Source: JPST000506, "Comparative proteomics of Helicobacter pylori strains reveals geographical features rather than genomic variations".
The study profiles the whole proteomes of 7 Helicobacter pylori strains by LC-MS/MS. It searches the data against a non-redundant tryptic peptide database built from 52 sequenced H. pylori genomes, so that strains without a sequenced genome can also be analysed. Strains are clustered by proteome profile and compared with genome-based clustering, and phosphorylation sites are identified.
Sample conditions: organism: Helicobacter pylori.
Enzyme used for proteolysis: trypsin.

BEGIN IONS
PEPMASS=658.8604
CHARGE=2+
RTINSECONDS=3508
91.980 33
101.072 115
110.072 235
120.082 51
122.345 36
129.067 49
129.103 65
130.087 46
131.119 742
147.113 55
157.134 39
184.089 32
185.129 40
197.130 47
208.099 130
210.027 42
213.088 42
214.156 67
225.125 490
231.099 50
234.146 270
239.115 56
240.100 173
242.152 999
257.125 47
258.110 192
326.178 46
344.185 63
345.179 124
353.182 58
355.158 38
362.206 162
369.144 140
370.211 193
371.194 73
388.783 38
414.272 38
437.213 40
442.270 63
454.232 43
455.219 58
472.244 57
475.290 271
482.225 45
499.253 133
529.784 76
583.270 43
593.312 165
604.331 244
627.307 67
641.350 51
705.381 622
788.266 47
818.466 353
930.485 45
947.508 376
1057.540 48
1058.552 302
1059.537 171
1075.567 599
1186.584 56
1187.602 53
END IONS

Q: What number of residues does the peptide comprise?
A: 11 amino acid residues.

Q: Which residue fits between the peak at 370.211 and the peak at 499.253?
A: Here the gap is 129.042, a match for glutamate (E) with its residue mass of 129.043.

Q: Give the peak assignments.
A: 147.11 [y1], 234.15 [y2], 362.21 [y3], 475.29 [y4], 604.33 [y5], 705.38 [y6], 818.47 [y7], 947.51 [y8], 1075.57 [y9], 242.15 [b2], 370.21 [b3], 499.25 [b4], 129.10 [y1-H2O], 130.09 [y1-NH3], 345.18 [y3-NH3], 344.19 [y6-H2O^2], 930.49 [y8-NH3], 593.31 [y10-H2O^2], 225.13 [b2-NH3], 353.18 [b3-NH3], 482.23 [b4-NH3], 214.16 [a2], 213.09 [TE-H2O internal], 231.10 [TE internal], 240.10 [QE-H2O internal], 257.13 [QQ internal], 258.11 [QE internal], 371.19 [QEI internal], 472.24 [QEIT internal], 101.07 [Imm-Q]

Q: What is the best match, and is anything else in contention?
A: LQQEITELQSK, 90%

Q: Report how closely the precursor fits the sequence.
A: The calculated value is m/z 658.8564, and the resulting error is +6.0 ppm.